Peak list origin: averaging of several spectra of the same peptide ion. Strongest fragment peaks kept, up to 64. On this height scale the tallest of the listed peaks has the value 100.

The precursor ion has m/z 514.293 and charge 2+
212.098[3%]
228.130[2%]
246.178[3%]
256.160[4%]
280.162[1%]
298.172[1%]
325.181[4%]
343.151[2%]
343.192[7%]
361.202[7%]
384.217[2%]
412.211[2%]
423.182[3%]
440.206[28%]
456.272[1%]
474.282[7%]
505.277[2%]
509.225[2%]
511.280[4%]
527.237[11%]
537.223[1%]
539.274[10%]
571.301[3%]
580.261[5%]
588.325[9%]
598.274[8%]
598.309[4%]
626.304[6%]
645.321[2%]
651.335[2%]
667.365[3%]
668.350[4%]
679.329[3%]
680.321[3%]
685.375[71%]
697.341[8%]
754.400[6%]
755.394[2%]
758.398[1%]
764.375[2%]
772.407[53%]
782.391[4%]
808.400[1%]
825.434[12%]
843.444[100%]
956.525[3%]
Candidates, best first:
#1 ALASPNLDVK: 99%
Mods: none; Explained intensity: 84%; Residues the ladder does not order: V9-K10
Fragment matches:
212.098[3%] [internal-PN]
228.130[2%] [internal-NL]
246.178[3%] [y2]
256.160[4%] [b3]
280.162[1%] [?]
298.172[1%] [?]
325.181[4%] [b4-18]
343.151[2%] [internal-NLD]
343.192[7%] [b4]
361.202[7%] [y3]
384.217[2%] [?]
412.211[2%] [internal-SPNL]
423.182[3%] [?]
440.206[28%] [internal-PNLD]
456.272[1%] [y4-18]
474.282[7%] [y4]
505.277[2%] [p-18^2]
509.225[2%] [?]
511.280[4%] [?]
527.237[11%] [?]
537.223[1%] [?]
539.274[10%] [internal-PNLDV]
571.301[3%] [y5-17]
580.261[5%] [?]
588.325[9%] [y5]
598.274[8%] [?]
598.309[4%] [?]
626.304[6%] [?]
645.321[2%] [?]
651.335[2%] [?]
667.365[3%] [b7]
668.350[4%] [y6-17]
679.329[3%] [?]
680.321[3%] [?]
685.375[71%] [y6]
697.341[8%] [?]
754.400[6%] [y7-18]
755.394[2%] [y7-18 13C]
758.398[1%] [?]
764.375[2%] [b8-18]
772.407[53%] [y7]
782.391[4%] [b8]
808.400[1%] [?]
825.434[12%] [y8-18]
843.444[100%] [y8]
956.525[3%] [y9]

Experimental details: The sample was sourced from Zea mays. Fragmentation = CID.